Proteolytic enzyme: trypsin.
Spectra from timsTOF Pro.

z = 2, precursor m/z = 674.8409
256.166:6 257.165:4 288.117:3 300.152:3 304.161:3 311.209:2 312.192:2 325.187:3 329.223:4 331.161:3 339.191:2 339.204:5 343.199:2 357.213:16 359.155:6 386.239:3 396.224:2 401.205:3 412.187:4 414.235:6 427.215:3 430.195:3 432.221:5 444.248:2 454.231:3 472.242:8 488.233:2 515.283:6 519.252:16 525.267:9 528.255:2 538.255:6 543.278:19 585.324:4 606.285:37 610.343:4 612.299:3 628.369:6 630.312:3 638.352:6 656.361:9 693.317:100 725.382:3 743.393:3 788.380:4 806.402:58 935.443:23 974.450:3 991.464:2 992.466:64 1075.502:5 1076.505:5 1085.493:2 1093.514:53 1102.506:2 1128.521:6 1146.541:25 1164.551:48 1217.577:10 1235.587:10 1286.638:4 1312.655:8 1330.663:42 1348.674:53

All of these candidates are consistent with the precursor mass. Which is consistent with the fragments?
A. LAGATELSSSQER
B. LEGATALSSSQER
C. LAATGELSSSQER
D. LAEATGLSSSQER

Option C, LAATGELSSSQER. Matched ions (b and y): 13 for A, 13 for B, 17 for C and 11 for D.

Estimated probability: 0.99
Ions assigned: y6 at 693.317 | y9 at 992.466 | y7 at 806.402 | y10 at 1093.514 | precursor at 1348.674 | y11 at 1164.551 | y5 at 606.285 | y11-18 at 1146.541 | y8 at 935.443 | b6 at 543.278 | b4 at 357.213 | y4 at 519.252 | y12 at 1235.587 | y12-18 at 1217.577 | b7 at 656.361 | b6-18 at 525.267 | b3 at 256.166 | b5 at 414.235 | b7-18 at 638.352 | a6 at 515.283 | y10-18^2 at 538.255 | internal ATGE at 359.155 | a7 at 628.369 | y10-18+i at 1076.505 | b4-18 at 339.204 | y3 at 432.221 | y10-18 at 1075.502 | b8-18 at 725.382 | internal TGEL at 401.205 | y9-18 at 974.450 | b8 at 743.393 | internal TGE at 288.117 | y2 at 304.161 | a5 at 386.239 | b5-18 at 396.224